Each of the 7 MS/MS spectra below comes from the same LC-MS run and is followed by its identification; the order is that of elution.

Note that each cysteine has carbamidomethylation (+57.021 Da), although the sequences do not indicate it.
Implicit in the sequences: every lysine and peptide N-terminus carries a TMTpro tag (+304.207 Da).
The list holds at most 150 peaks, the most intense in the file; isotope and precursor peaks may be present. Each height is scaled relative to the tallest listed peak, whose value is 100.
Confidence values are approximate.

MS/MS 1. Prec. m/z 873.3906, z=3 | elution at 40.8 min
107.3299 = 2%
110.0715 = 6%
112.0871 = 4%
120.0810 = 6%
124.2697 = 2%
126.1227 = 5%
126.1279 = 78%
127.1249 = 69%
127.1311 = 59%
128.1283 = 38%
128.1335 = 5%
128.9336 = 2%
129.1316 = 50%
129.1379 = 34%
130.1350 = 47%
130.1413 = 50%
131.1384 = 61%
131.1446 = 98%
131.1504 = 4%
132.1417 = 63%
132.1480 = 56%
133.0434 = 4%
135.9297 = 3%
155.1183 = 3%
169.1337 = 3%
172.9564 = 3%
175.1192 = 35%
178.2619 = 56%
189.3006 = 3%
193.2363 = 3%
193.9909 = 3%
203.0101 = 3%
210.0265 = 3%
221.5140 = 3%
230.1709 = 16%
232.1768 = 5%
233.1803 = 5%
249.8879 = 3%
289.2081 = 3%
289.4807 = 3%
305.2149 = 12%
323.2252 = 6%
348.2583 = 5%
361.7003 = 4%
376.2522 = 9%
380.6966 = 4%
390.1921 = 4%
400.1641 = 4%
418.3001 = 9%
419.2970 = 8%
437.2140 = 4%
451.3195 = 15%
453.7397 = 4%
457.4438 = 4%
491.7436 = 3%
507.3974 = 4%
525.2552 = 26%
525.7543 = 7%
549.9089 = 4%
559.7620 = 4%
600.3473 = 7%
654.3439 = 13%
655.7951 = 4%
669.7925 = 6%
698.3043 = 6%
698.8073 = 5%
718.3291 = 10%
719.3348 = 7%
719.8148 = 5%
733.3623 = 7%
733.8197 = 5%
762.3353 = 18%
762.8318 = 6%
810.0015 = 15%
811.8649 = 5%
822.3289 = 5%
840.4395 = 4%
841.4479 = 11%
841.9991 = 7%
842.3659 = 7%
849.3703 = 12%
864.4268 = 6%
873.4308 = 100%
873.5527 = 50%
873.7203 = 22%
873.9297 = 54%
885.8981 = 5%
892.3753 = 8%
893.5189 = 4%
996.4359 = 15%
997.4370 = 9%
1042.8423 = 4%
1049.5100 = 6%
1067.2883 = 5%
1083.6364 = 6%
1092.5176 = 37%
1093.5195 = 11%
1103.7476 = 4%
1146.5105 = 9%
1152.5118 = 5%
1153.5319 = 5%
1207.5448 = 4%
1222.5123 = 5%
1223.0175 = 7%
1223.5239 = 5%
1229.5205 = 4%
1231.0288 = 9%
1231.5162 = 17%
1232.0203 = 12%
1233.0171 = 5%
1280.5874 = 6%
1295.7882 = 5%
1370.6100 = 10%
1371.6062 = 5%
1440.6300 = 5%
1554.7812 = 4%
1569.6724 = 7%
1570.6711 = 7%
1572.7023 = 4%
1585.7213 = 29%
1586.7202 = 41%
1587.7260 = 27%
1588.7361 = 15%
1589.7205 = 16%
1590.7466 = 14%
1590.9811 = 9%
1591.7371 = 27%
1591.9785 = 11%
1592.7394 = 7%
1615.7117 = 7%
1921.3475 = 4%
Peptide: RECPSDECGAGVFMGSHFDR [99%]
PTMs: only the fixed ones
Monoisotopic mass: 2617.1433 Da
Matched intensity: 52%
Bonds covered: 11 of 19
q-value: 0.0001
Protein match: Ubiquitin-ribosomal protein eS31 fusion protein (Rps27a, P62983)
Residues: 119-138
Peaks accounted for: 110.07 imm. H, 112.09 imm. R-NH3, 120.08 imm. F, 126.12 reporter, 126.13 reporter, 127.12 reporter, 127.13 reporter, 128.13 reporter, 128.13 reporter, 129.13 reporter, 129.14 reporter, 130.14 reporter, 130.14 reporter, 131.14 reporter, 131.14 reporter, 131.15 reporter, 132.14 reporter, 132.15 reporter, 133.04 imm. C(cam), 175.12 y1, 305.21 tag ion, 400.16 internal HFD, 437.21 y3, 525.26 b6++, 525.75 b6++ iso1, 669.79 b8++, 698.30 b9++, 698.81 b9++ iso1, 718.33 y6, 719.33 y6 iso1, 733.36 b3-NH3, 733.82 b10++, 762.34 b11++, 762.83 b11++ iso1, 811.86 b12++, 849.37 y7, 996.44 y8, 997.44 y8 iso1, 1049.51 b6, 1152.51 y10, 1222.51 b19++, 1223.02 b19++ iso1, 1223.52 b19++ iso2, 1280.59 y12, 1440.63 y13, 1569.67 y14, 1570.67 y14 iso1

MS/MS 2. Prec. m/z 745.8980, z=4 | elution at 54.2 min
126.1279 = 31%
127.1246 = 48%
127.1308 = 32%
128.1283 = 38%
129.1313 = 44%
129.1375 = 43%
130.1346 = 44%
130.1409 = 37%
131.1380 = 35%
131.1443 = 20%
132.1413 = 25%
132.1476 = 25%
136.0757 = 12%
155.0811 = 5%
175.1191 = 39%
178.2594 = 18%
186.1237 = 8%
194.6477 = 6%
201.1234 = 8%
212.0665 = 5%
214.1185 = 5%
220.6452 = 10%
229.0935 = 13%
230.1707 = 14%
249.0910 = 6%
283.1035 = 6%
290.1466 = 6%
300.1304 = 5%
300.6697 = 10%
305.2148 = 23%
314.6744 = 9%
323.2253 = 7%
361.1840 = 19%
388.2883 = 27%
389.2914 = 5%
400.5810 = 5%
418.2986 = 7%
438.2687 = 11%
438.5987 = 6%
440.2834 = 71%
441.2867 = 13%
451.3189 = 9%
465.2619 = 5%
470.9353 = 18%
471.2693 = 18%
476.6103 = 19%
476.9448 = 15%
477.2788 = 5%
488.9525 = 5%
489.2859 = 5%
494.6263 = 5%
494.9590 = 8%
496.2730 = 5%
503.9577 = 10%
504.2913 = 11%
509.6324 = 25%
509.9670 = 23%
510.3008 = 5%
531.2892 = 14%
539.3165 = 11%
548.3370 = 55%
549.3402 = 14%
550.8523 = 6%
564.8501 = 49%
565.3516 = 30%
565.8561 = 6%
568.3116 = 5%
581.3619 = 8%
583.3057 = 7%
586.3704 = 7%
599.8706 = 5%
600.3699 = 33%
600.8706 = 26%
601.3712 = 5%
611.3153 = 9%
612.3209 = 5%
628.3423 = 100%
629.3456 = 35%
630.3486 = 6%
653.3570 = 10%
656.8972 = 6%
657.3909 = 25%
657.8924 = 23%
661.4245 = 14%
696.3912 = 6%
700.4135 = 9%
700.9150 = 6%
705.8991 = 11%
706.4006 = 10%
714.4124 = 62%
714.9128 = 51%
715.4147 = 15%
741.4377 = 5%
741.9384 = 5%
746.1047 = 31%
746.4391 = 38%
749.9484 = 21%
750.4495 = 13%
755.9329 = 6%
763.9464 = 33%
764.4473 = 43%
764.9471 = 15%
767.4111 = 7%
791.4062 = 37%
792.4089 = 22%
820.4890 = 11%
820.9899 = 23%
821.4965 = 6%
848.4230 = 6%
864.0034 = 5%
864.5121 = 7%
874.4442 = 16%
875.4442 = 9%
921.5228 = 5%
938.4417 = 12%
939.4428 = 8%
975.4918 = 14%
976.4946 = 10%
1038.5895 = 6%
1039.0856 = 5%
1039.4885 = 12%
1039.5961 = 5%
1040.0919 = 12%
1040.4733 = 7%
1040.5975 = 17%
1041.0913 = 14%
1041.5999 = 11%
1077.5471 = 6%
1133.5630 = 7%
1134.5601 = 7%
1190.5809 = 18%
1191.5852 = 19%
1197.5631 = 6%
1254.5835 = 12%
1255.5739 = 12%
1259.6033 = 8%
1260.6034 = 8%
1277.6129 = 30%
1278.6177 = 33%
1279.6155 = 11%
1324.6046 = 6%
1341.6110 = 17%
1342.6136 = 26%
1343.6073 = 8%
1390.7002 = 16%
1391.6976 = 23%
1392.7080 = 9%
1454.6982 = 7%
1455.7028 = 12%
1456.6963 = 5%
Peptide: KDLYANNVLSGGTTM(+15.99)YPGIADR [99%]
PTMs: oxidation on M15
Monoisotopic mass: 2979.5621 Da
Matched intensity: 63%
Bonds covered: 16 of 21
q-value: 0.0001
Peaks accounted for: 126.13 reporter, 127.12 reporter, 127.13 reporter, 128.13 reporter, 129.13 reporter, 129.14 reporter, 130.13 reporter, 130.14 reporter, 131.14 reporter, 131.14 reporter, 132.14 reporter, 132.15 reporter, 136.08 imm. Y, 175.12 y1, 290.15 y2, 300.13 internal ANN, 305.21 tag ion, 314.67 y6++, 361.18 y3, 531.29 y5, 564.85 b4++, 565.35 b4++ iso1, 565.86 b4++ iso2, 600.37 b5++, 600.87 b5++ iso1, 601.37 b5++ iso2, 611.32 y6-NH3, 612.32 y6-NH3 iso1, 628.34 y6, 629.35 y6 iso1, 630.35 y6 iso2, 657.39 b6++, 657.89 b6++ iso1, 705.90 b7-NH3++, 706.40 b7-NH3++ iso1, 714.41 b7++, 714.91 b7++ iso1, 715.41 b7++ iso2, 763.95 b8++, 764.45 b8++ iso1, 764.95 b8++ iso2, 791.41 y7, 792.41 y7 iso1, 820.49 b9++, 864.00 b10++, 864.51 b10++ iso1, 874.44 y8-CH4SO, 875.44 y8-CH4SO iso1, 938.44 y8, 939.44 y8 iso1, 975.49 y9-CH4SO, 976.49 y9-CH4SO iso1, 1039.49 y9, 1133.56 y11-CH4SO, 1134.56 y11-CH4SO iso1, 1190.58 y12-CH4SO, 1191.59 y12-CH4SO iso1, 1197.56 y11, 1254.58 y12, 1277.61 y13-CH4SO, 1278.62 y13-CH4SO iso1, 1279.62 y13-CH4SO iso2, 1341.61 y13, 1342.61 y13 iso1, 1343.61 y13 iso2, 1390.70 y14-CH4SO, 1391.70 y14-CH4SO iso1, 1392.71 y14-CH4SO iso2, 1454.70 y14, 1455.70 y14 iso1, 1456.70 y14 iso2

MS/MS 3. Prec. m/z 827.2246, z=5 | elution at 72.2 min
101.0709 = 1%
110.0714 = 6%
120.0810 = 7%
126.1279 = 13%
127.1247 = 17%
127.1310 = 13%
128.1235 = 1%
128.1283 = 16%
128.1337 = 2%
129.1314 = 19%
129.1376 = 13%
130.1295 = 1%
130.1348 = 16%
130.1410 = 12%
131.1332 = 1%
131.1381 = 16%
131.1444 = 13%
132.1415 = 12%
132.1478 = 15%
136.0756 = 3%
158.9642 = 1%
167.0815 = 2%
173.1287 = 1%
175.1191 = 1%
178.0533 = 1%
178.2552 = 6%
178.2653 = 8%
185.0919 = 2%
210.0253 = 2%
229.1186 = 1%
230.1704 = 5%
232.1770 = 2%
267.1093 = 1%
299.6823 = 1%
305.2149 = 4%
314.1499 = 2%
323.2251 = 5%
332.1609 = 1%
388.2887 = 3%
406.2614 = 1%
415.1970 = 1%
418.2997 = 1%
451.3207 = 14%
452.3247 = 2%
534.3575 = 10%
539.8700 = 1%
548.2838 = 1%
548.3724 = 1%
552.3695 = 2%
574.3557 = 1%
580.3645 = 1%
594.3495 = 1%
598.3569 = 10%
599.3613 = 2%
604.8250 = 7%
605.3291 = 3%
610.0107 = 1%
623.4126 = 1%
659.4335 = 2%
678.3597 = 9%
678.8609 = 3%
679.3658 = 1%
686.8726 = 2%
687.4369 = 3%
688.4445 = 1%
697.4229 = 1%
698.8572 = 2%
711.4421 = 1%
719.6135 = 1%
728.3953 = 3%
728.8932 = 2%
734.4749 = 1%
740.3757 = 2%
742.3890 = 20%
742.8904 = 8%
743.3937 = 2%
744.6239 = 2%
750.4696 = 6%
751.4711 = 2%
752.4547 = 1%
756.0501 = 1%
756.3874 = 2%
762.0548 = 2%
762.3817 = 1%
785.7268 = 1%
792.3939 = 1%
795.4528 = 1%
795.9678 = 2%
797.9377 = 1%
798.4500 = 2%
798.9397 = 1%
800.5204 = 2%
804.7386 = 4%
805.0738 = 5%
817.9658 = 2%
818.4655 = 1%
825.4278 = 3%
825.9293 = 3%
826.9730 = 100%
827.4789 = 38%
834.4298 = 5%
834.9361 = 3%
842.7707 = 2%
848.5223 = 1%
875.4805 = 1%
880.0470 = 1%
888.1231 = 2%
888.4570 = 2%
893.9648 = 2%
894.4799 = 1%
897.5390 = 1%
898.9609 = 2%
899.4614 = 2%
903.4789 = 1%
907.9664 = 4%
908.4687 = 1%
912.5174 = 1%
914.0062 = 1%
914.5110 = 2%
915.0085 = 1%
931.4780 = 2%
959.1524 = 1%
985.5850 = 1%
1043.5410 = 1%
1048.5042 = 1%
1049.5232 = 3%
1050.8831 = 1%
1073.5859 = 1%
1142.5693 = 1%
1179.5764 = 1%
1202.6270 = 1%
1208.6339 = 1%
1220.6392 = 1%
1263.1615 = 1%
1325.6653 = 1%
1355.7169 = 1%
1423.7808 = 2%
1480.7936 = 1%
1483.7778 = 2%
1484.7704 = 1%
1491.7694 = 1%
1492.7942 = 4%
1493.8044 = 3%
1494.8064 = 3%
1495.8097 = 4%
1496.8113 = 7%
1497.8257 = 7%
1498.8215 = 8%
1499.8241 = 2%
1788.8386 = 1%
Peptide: FRCPETLFQPSFIGM(+15.99)ESAGIHETTYNSIM(+15.99)K [90%]
PTMs: oxidation on M15 and oxidation on M29
Monoisotopic mass: 4131.0401 Da
Matched intensity: 50%
Bonds covered: 10 of 29
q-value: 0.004
Peaks accounted for: 101.07 imm. Q, 110.07 imm. H, 120.08 imm. F, 126.13 reporter, 127.12 reporter, 127.13 reporter, 128.12 reporter, 128.13 reporter, 128.13 reporter, 129.13 reporter, 129.14 reporter, 130.13 reporter, 130.13 reporter, 130.14 reporter, 131.13 reporter, 131.14 reporter, 131.14 reporter, 132.14 reporter, 132.15 reporter, 136.08 imm. Y, 299.68 y2++, 305.21 tag ion, 314.15 internal PSF-H2O, 332.16 internal PSF, 451.32 y1, 452.32 y1 iso1, 534.36 y2-CH4SO, 548.28 b6++, 598.36 y2, 599.36 y2 iso1, 604.83 b7++, 605.33 b7++ iso1, 678.36 b8++, 678.86 b8++ iso1, 679.37 b8++ iso2, 711.44 y3, 734.47 y4-CH4SO, 742.39 b9++, 742.89 b9++ iso1, 743.39 b9++ iso2, 825.43 b11-H2O++, 825.93 b11-H2O++ iso1, 834.43 b11++, 834.94 b11++ iso1, 848.52 y5-CH4SO, 898.96 b12-H2O++, 899.46 b12-H2O++ iso1, 907.97 b12++, 908.47 b12++ iso1, 912.52 y5, 1208.63 b7, 1355.72 b8, 1483.78 b9, 1484.77 b9 iso1

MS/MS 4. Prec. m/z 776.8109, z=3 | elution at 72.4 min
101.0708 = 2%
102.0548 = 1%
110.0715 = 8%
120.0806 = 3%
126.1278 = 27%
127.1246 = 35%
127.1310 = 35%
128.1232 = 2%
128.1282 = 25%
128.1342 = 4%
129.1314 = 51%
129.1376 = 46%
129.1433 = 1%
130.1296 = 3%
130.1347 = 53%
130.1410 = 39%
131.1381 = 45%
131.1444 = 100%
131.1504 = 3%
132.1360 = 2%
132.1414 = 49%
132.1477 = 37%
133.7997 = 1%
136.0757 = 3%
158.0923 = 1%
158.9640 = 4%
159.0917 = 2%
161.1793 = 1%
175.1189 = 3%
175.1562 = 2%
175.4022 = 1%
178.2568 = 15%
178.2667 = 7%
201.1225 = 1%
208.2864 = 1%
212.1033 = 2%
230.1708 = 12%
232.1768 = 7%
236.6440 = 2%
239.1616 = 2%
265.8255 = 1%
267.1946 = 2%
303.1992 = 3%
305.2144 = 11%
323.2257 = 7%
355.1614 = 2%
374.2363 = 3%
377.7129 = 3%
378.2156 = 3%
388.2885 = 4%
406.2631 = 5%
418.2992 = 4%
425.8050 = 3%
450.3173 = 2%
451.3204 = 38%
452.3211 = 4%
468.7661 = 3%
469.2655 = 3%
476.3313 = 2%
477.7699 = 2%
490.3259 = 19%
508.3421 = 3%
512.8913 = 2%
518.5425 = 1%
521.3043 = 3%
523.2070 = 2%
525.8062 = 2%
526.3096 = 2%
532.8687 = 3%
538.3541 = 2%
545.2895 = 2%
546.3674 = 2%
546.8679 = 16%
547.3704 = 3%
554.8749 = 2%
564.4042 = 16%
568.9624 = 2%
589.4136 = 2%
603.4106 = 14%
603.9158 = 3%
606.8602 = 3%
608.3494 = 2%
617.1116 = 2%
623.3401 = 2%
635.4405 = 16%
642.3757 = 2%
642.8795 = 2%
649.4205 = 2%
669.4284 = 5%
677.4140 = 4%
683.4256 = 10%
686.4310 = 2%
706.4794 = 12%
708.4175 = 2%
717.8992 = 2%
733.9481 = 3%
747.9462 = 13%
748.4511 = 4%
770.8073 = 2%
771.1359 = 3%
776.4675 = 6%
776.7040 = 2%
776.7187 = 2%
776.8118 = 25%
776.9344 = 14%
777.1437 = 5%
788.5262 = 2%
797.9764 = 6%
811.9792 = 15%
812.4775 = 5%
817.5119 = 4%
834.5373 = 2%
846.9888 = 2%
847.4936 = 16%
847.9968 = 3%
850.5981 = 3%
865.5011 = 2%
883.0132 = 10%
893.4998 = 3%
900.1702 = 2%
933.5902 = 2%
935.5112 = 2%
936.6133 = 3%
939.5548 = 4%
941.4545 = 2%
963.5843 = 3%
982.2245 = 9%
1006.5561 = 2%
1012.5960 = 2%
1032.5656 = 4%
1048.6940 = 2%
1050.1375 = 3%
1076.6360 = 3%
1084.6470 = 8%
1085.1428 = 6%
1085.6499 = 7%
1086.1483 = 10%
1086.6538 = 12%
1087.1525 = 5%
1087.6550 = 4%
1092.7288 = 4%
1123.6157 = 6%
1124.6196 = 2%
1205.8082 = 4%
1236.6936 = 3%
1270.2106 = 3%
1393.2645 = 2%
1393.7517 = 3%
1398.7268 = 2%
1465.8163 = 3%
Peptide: LKEIICEQAAIK [99%]
PTMs: only the fixed ones
Monoisotopic mass: 2327.4068 Da
Matched intensity: 73%
Bonds covered: 11 of 11
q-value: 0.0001
Protein match: Exocyst complex component 4 (Exoc4, O35382)
Residues: 953-964
Peaks accounted for: 101.07 imm. Q, 102.05 imm. E, 126.13 reporter, 127.12 reporter, 127.13 reporter, 128.12 reporter, 128.13 reporter, 128.13 reporter, 129.13 reporter, 129.14 reporter, 129.14 reporter, 130.13 reporter, 130.13 reporter, 130.14 reporter, 131.14 reporter, 131.14 reporter, 131.15 reporter, 132.14 reporter, 132.14 reporter, 132.15 reporter, 305.21 tag ion, 418.30 b1, 425.81 b2++, 451.32 y1, 452.32 y1 iso1, 490.33 b3++, 538.35 b4-NH3++, 546.87 b4++, 547.37 b4++ iso1, 564.40 y2, 603.41 b5++, 603.92 b5++ iso1, 635.44 y3, 683.43 b6++, 706.48 y4, 747.95 b7++, 748.45 b7++ iso1, 770.81 parent-H2O+++, 771.14 parent-NH3+++, 776.81 parent+++, 777.14 parent+++ iso1, 788.53 internal KEII, 811.98 b8++, 812.48 b8++ iso1, 817.51 y5-NH3, 834.54 y5, 847.49 b9++, 848.00 b9++ iso1, 850.60 b2, 883.01 b10++, 939.55 b11++, 963.58 y6, 1092.73 b4, 1123.62 y7, 1124.62 y7 iso1, 1205.81 b5, 1236.69 y8

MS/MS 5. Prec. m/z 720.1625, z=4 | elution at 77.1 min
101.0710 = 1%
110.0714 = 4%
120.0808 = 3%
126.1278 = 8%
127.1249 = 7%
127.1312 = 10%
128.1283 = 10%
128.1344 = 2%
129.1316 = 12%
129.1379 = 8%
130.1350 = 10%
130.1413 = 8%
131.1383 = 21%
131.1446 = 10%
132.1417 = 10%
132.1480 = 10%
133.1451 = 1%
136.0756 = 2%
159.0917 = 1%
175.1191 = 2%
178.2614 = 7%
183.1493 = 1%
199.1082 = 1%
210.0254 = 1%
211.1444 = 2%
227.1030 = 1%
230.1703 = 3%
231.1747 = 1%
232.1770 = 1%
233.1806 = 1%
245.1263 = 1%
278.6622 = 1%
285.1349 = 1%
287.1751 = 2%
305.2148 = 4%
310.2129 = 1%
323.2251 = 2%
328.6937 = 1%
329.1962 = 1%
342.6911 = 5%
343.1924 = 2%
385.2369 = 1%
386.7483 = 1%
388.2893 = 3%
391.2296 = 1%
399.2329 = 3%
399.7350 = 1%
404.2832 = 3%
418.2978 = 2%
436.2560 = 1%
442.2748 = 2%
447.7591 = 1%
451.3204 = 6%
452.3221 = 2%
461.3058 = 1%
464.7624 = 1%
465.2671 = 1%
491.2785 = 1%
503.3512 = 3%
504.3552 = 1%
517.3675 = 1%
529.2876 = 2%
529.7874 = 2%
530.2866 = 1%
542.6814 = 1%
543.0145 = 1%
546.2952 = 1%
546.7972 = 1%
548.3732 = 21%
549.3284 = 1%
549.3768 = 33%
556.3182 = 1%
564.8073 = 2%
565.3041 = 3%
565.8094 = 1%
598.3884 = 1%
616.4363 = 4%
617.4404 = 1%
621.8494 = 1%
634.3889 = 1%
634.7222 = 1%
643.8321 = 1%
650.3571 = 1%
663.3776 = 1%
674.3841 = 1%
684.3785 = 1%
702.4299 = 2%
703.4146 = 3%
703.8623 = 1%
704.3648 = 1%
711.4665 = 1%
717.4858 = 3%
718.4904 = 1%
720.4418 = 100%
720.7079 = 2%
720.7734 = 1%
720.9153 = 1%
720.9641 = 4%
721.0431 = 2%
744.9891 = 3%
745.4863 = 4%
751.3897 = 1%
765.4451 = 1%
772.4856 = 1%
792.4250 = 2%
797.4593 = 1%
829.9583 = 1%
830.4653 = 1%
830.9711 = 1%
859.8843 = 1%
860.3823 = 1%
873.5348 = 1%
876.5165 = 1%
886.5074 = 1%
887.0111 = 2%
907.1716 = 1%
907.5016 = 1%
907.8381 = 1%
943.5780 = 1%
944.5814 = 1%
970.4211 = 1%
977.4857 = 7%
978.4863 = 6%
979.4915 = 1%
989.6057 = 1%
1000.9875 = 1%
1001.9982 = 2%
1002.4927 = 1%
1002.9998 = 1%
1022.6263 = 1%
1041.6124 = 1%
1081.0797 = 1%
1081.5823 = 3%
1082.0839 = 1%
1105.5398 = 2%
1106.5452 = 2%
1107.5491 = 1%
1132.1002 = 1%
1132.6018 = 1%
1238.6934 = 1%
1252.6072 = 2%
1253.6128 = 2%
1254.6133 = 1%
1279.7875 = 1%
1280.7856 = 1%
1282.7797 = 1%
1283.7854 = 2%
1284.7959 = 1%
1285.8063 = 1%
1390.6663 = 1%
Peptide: VVITPEIKHFQPEVQWYR [99%]
PTMs: only the fixed ones
Monoisotopic mass: 2876.6198 Da
Matched intensity: 41%
Bonds covered: 11 of 17
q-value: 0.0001
Protein match: Myomesin-1 (Myom1, Q62234)
Residues: 408-425
Peaks accounted for: 101.07 imm. Q, 110.07 imm. H, 120.08 imm. F, 126.13 reporter, 127.12 reporter, 127.13 reporter, 128.13 reporter, 128.13 reporter, 129.13 reporter, 129.14 reporter, 130.14 reporter, 130.14 reporter, 131.14 reporter, 131.14 reporter, 132.14 reporter, 132.15 reporter, 133.15 reporter, 136.08 imm. Y, 159.09 imm. W, 175.12 y1, 305.21 tag ion, 404.28 b1, 503.35 b2, 504.36 b2 iso1, 542.68 b9+++, 543.01 b9+++ iso1, 616.44 b3, 617.44 b3 iso1, 634.39 b11+++, 634.72 b11+++ iso1, 717.49 b4, 718.49 b4 iso1, 744.99 b8++, 745.49 b8++ iso1, 751.39 y5, 772.49 internal PEIK, 943.58 b6, 944.58 b6 iso1, 977.49 y7, 978.49 y7 iso1, 979.49 y7 iso2, 1081.08 y14++, 1105.54 y8, 1106.55 y8 iso1, 1107.55 y8 iso2, 1252.61 y9, 1253.61 y9 iso1, 1254.61 y9 iso2

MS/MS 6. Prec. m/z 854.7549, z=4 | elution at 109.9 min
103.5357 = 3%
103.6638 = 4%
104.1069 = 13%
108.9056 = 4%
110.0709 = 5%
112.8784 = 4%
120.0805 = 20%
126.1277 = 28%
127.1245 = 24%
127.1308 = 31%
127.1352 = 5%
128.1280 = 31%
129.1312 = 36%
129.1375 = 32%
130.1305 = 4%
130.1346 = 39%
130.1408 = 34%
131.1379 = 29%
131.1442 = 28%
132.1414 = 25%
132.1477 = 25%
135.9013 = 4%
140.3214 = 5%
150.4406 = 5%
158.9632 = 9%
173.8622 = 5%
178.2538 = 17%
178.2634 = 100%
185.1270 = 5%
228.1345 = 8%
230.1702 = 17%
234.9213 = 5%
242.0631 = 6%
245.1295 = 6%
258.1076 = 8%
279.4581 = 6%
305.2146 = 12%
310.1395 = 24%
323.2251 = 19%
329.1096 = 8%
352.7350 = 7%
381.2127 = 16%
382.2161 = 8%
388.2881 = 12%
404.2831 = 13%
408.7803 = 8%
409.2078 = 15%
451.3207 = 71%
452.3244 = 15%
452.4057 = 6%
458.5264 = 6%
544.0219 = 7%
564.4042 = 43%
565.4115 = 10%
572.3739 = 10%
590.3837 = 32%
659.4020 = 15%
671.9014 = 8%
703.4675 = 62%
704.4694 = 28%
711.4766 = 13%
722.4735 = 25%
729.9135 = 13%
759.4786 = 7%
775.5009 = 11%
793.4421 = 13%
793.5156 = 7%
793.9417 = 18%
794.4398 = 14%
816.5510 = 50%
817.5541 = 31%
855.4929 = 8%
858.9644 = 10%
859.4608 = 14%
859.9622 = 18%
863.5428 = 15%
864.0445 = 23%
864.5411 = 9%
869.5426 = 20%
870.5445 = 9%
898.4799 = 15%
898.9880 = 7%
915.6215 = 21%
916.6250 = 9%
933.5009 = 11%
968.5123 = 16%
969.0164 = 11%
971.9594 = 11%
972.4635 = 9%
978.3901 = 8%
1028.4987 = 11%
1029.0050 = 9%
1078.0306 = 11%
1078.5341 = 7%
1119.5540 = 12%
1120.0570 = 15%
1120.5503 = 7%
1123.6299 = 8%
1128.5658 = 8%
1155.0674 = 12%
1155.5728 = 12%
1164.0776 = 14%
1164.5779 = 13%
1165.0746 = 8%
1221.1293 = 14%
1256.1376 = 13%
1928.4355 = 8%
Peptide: VSVLIVQQTDTSDPEKVVSAFLK [90%]
PTMs: only the fixed ones
Monoisotopic mass: 3414.9796 Da
Matched intensity: 53%
Bonds covered: 10 of 22
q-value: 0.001
Protein match: Ran GTPase-activating protein 1 (Rangap1, P46061)
Residues: 455-477
Peaks accounted for: 120.08 imm. F, 126.13 reporter, 127.12 reporter, 127.13 reporter, 127.14 reporter, 128.13 reporter, 129.13 reporter, 129.14 reporter, 130.13 reporter, 130.13 reporter, 130.14 reporter, 131.14 reporter, 131.14 reporter, 132.14 reporter, 132.15 reporter, 305.21 tag ion, 404.28 b1, 451.32 y1, 452.32 y1 iso1, 564.40 y2, 565.41 y2 iso1, 572.37 b3-H2O, 590.38 b3, 659.40 internal PEK, 703.47 b4, 704.47 b4 iso1, 711.48 y3, 816.55 b5, 817.55 b5 iso1, 863.54 y10++, 864.04 y10++ iso1, 864.54 y10++ iso2, 869.54 y5, 870.54 y5 iso1, 915.62 b6, 916.63 b6 iso1

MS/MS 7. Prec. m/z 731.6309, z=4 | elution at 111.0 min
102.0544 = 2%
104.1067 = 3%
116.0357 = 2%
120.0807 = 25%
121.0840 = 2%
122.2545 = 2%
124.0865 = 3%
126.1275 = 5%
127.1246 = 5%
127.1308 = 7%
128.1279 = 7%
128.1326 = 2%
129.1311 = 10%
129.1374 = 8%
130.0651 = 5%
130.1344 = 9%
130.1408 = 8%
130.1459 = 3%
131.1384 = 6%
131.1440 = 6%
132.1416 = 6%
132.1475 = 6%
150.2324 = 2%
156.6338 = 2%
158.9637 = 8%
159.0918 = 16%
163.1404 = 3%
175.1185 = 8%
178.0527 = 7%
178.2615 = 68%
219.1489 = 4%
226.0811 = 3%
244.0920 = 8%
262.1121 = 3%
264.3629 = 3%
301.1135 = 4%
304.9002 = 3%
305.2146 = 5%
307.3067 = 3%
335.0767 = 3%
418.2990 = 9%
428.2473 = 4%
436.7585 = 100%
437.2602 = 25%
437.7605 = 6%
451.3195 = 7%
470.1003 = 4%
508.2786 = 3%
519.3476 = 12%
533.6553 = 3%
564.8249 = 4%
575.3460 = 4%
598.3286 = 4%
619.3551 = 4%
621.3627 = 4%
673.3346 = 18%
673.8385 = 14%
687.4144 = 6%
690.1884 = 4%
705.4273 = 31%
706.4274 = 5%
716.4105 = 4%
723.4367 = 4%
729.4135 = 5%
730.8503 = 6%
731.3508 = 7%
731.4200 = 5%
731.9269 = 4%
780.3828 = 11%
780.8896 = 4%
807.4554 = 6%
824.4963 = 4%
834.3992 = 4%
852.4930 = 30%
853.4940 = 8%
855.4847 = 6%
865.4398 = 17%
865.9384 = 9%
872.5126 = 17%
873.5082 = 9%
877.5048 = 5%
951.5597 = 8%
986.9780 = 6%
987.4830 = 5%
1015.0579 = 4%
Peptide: LTWFVNEGLVDGWDDPRFPTVR [99%]
PTMs: only the fixed ones
Monoisotopic mass: 2922.4989 Da
Matched intensity: 71%
Bonds covered: 11 of 21
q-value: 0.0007
Protein match: Bifunctional glutamate/proline--tRNA ligase (Eprs1, Q8CGC7)
Residues: 438-459
Peaks accounted for: 102.05 imm. E, 120.08 imm. F, 121.08 imm. F iso1, 126.13 reporter, 127.12 reporter, 127.13 reporter, 128.13 reporter, 128.13 reporter, 129.13 reporter, 129.14 reporter, 130.13 reporter, 130.14 reporter, 130.15 reporter, 131.14 reporter, 131.14 reporter, 132.14 reporter, 132.15 reporter, 159.09 imm. W, 175.12 y1, 226.08 internal NE-H2O, 244.09 internal NE, 301.11 internal NEG, 305.21 tag ion, 418.30 b1, 428.25 y7-NH3++, 436.76 y7++, 437.26 y7++ iso1, 437.76 y7++ iso2, 519.35 b2, 619.36 y5, 673.33 y11++, 673.84 y11++ iso1, 687.41 b3-H2O, 705.43 b3, 706.43 b3 iso1, 780.38 y13++, 780.89 y13++ iso1, 824.50 a4, 852.49 b4, 853.49 b4 iso1, 855.48 y7-NH3, 865.44 y15++, 865.94 y15++ iso1, 872.51 y7, 873.51 y7 iso1, 951.56 b5, 986.98 y17++, 987.48 y17++ iso1

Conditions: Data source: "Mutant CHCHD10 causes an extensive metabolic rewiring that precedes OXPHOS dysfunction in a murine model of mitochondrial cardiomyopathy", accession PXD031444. The sample was prepared from Mus musculus. The sample: material: heart. The peptides result from digestion with trypsin. Which instrument and fragmentation? Orbitrap Fusion Lumos and HCD.